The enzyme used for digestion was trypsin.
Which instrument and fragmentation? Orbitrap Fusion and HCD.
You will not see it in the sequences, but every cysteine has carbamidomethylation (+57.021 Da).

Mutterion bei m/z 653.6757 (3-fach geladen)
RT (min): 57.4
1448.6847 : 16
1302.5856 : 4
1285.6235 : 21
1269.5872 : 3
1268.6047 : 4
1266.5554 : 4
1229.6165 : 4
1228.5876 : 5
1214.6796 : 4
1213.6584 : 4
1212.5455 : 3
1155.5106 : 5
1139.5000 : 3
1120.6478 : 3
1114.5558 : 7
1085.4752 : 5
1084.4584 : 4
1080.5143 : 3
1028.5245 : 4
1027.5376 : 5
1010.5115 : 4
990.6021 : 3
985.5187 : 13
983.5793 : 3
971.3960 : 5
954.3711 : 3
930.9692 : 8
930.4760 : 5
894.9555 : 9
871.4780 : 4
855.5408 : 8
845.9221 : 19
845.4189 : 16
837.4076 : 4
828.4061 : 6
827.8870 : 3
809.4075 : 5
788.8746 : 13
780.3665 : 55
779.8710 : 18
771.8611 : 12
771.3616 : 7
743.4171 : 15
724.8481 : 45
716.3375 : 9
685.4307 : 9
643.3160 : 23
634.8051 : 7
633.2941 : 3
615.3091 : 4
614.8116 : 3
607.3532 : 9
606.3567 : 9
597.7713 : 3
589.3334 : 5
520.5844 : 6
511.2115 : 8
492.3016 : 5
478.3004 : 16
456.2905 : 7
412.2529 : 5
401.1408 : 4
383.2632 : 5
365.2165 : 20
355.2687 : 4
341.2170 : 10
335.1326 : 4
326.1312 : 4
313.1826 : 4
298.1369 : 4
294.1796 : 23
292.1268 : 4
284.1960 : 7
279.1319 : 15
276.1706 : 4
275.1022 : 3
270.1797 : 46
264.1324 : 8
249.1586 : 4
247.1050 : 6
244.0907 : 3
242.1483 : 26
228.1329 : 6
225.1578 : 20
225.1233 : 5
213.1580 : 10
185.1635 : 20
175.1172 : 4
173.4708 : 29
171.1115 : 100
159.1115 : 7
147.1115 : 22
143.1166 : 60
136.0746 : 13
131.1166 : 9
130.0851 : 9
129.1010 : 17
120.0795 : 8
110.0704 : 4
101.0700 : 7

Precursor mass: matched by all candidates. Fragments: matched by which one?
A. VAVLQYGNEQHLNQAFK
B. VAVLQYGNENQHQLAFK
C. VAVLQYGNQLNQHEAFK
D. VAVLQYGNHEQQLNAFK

Chosen: B (VAVLQYGNENQHQLAFK). Matched b and y fragment ions: 18 for A, 22 for B, 17 for C and 17 for D.

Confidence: very strong
Peak annotations:
147.1115	y1
294.1796	y2
365.2165	y3
478.3004	y4
606.3567	y5
743.4171	y6
871.4780	y7
985.5187	y8
1114.5558	y9
1228.5876	y10
614.8116	y10++
1285.6235	y11
643.3160	y11++
1448.6847	y12
724.8481	y12++
788.8746	y13++
845.4189	y14++
894.9555	y15++
930.4760	y16++
171.1115	b2
270.1797	b3
383.2632	b4
129.1010	y1-H2O
130.0851	y1-NH3
276.1706	y2-H2O
589.3334	y5-NH3
1268.6047	y11-NH3
634.8051	y11-NH3++
716.3375	y12-NH3++
779.8710	y13-H2O++
780.3665	y13-NH3++
143.1166	a2
355.2687	a4
185.1635	int VL-CO
213.1580	int VL
242.1483	int LQ
244.0907	int NE
264.1324	int QY-CO
284.1960	int AVL
292.1268	int QY
335.1326	int YGN
341.2170	int VLQ
412.2529	int AVLQ
101.0700	Q immonium
110.0704	H immonium
120.0795	F immonium
136.0746	Y immonium
615.3091	y10++ iso1
845.9221	y14++ iso1
930.9692	y16++ iso1